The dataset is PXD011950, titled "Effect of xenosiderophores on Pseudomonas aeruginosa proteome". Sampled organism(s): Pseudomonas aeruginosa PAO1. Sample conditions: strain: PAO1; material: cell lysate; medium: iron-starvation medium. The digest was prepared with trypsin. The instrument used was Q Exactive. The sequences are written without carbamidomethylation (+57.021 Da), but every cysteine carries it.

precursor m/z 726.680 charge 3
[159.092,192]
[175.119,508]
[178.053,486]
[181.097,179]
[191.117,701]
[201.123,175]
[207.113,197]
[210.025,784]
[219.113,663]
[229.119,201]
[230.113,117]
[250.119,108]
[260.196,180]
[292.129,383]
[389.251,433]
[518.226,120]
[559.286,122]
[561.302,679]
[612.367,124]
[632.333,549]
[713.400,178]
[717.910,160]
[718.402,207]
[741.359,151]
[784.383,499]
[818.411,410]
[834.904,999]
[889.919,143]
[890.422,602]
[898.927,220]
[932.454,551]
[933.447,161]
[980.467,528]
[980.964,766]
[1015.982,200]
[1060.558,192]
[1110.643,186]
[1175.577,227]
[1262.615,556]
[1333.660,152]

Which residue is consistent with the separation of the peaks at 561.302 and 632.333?
The gap is 71.031, which matches alanine (A), residue mass 71.037.

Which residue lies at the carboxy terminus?
Arginine, symbol R.

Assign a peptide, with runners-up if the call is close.
FAYQTSFASDKNWAGDLTR
Match confidence: 99%
Not ruled out: none

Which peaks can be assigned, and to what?
Imm-W: 159.092
y1: 175.119
a2: 191.117
int. DL-CO: 201.123
b2: 219.113
int. DL: 229.119
int. QT: 230.113
int. YQ: 292.129
y3: 389.251
y5: 561.302
y6: 632.333
y14++: 784.383
y7: 818.411
y15++: 834.904
y16-H2O++: 889.919
y16-NH3++: 890.422
y16++: 898.927
y8: 932.454
y17++: 980.467
y17++ iso1: 980.964
y18++: 1015.982
y9: 1060.558
y10: 1175.577
y11: 1262.615
y12: 1333.660

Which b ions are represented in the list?
b2.